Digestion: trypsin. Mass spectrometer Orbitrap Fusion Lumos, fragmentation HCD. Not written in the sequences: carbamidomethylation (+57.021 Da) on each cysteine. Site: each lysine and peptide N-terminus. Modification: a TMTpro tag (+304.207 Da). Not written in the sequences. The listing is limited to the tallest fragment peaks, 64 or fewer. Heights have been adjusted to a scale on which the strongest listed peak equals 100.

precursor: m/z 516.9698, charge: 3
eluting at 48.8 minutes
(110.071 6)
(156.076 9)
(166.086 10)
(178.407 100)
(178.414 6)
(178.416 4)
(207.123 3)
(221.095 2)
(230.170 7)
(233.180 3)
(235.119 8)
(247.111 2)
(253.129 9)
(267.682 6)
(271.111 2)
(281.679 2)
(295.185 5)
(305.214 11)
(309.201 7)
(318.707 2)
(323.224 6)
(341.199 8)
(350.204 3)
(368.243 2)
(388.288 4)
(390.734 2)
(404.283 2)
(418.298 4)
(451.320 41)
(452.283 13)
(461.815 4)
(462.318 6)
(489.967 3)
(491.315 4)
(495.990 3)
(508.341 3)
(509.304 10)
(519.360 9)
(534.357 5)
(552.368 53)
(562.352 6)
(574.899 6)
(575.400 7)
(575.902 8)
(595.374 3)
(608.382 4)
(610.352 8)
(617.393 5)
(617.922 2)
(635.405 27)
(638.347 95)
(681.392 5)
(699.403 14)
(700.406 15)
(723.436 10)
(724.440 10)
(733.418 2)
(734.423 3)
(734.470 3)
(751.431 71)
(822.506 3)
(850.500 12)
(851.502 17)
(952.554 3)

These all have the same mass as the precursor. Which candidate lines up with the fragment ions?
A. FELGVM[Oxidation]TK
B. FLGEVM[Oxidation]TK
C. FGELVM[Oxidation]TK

Choice C (FGELVM[Oxidation]TK).

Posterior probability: 99%
Explained peaks:
* 247.111 = internal-VM[Oxidation]
* 267.682 = y2-H2O²⁺
* 305.214 = cleaved tag
* 341.199 = y3-H2O²⁺
* 350.204 = y3²⁺
* 390.734 = y4-H2O²⁺
* 451.320 = y1
* 452.283 = b1
* 509.304 = b2
* 534.357 = y2-H2O
* 552.368 = y2
* 610.352 = a3
* 635.405 = y3-CH4SO
* 638.347 = b3
* 681.392 = y3-H2O
* 699.403 = y3
* 723.436 = a4
* 733.418 = b4-H2O
* 734.470 = y4-CH4SO
* 751.431 = b4
* 822.506 = a5
* 850.500 = b5